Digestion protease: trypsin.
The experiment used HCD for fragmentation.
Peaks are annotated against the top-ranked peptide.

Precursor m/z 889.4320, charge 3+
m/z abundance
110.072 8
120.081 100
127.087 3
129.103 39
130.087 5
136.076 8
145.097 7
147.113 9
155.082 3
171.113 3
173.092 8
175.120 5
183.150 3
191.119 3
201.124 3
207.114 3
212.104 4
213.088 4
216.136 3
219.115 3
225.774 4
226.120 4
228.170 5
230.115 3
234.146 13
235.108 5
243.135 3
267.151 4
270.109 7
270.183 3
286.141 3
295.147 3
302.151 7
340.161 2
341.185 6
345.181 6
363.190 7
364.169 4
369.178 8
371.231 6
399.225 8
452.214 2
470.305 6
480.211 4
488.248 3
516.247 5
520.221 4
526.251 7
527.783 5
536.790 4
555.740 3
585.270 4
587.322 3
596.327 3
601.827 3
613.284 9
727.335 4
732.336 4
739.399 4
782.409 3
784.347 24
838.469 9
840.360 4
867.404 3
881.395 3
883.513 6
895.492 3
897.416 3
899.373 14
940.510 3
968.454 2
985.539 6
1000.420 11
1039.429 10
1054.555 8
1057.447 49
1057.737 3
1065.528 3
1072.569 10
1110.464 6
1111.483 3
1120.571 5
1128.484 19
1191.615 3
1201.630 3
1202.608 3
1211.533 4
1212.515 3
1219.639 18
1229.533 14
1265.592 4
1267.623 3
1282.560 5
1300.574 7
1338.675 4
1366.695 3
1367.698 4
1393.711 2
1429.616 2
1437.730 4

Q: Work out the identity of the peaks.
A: y1 at 147.11, y2 at 234.15, y3 at 363.19, y4 at 526.25, y5 at 613.28, y6 at 727.34, y6²⁺ at 364.17, y7 at 784.35, y8 at 899.37, y9 at 1000.42, y10 at 1057.45, y11 at 1128.48, y12 at 1229.53, y13 at 1300.57, b2 at 228.17, b4 at 470.31, b7 at 739.40, b8 at 838.47, b9 at 985.54, b10 at 1072.57, b10²⁺ at 536.79, b11 at 1219.64, b12 at 1366.70, b13 at 1437.73, y1-H2O at 129.10, y1-NH3 at 130.09, y2-H2O at 216.14, y3-H2O at 345.18, y3-H2O²⁺ at 173.09, y10-H2O at 1039.43, y10-H2O²⁺ at 520.22, y11-H2O at 1110.46, y11-H2O²⁺ at 555.74, y12-H2O at 1211.53, y12-NH3 at 1212.52, y13-H2O at 1282.56, y14-H2O at 1429.62, b10-H2O at 1054.56, b10-H2O²⁺ at 527.78, b11-H2O at 1201.63, b11-NH3 at 1202.61, int. FA-CO at 191.12, int. FS-CO at 207.11, int. TAG-H2O at 212.10, int. PD at 213.09, int. FA at 219.12, int. TAG at 230.12, int. FS at 235.11, int. LE at 243.14, int. FF-CO at 267.15, int. PDG at 270.11, int. FF at 295.15, int. PDGV at 369.18, int. KLE at 371.23, int. PDGVF at 516.25, Imm-F at 120.08, Imm-Y at 136.08, b12 isotope at 1367.70

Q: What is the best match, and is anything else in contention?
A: VKLEPDGVFSFFATAGTDGNSYESK - good

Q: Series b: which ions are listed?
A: b2, b4, b7, b8, b9, b10, b11, b12 and b13.